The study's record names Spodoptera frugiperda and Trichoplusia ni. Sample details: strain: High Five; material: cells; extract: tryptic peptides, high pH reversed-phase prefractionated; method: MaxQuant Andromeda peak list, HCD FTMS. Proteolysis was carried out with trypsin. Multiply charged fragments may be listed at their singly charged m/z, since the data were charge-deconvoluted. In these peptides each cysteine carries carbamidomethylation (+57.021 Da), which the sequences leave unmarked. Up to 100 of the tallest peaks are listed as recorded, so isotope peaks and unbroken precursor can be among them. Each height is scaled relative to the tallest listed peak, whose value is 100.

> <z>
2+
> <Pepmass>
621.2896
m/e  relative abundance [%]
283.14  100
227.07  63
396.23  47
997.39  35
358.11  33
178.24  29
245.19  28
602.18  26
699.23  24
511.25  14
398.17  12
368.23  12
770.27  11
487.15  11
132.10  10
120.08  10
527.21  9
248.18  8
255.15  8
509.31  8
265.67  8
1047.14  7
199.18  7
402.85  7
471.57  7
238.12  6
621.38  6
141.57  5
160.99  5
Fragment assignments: 132.10 y1; 245.19 y2; 227.07 b2; 358.11 b3; 487.15 b4; 602.18 b5; 699.23 b6; 770.27 b7; 997.39 b9; 283.14 int(PAN); 396.23 int(PANI); 398.17 int(DPAN)
ID: EN[-17.0265]MEDPANIIL
How sure: more likely than not, 75%
Close rivals: something unlisted, less likely, 25%
Measured neutral mass: 1240.565 Da